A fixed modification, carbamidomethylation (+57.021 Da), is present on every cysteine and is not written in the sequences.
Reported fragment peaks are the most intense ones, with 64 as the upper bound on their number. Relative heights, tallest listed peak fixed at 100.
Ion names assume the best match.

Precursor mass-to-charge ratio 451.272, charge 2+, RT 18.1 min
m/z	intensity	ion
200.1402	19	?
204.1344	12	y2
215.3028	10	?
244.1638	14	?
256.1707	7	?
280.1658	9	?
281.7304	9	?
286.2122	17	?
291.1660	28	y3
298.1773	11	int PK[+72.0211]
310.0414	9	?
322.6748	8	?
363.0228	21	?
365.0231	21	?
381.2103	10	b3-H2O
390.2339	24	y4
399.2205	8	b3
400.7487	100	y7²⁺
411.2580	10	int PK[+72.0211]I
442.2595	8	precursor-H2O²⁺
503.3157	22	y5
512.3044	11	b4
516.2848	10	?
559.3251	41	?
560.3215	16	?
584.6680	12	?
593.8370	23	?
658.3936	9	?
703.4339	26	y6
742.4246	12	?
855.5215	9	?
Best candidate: TPK[+72.0211]IVSGK (0.75)

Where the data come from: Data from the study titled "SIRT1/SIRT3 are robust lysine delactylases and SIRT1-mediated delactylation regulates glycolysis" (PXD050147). Sample source (organism): Homo sapiens. The study asks whether the sirtuins SIRT1 and SIRT3 remove lysine lactylation (Kla) and which proteins they target. Proteins from wild-type, SIRT1 knockout and SIRT3 knockout HepG2 cells were digested, and lactylated or acetylated peptides were enriched with pan-specific antibodies and quantified. Cleavage enzyme: trypsin. Run on Q Exactive HF, fragmented with HCD.